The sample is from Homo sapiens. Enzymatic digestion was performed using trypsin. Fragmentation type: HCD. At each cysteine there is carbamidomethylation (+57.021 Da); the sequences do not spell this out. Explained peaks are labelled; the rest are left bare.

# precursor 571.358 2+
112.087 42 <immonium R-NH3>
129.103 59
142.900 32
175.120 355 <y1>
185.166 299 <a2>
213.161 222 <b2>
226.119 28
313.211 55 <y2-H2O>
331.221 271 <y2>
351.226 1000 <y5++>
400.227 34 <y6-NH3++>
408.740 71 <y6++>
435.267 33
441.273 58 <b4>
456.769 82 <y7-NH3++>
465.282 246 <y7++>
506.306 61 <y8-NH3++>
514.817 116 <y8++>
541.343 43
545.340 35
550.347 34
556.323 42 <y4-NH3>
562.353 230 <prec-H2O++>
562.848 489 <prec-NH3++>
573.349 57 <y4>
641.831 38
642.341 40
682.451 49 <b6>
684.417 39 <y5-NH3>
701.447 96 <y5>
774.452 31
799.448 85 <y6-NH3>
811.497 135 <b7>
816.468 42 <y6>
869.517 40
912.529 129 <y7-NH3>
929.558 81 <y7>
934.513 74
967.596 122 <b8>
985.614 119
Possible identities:
1. IVLDKLERR [confident, 99%]
Mods: none; Formula: C50H92N16O14; Calculated monoisotopic mass: 1140.6979 Da; Matched intensity: 88%; Taxon: Homo sapiens; Measured neutral mass: 1140.701 Da; Order not fixed by the main ion series: none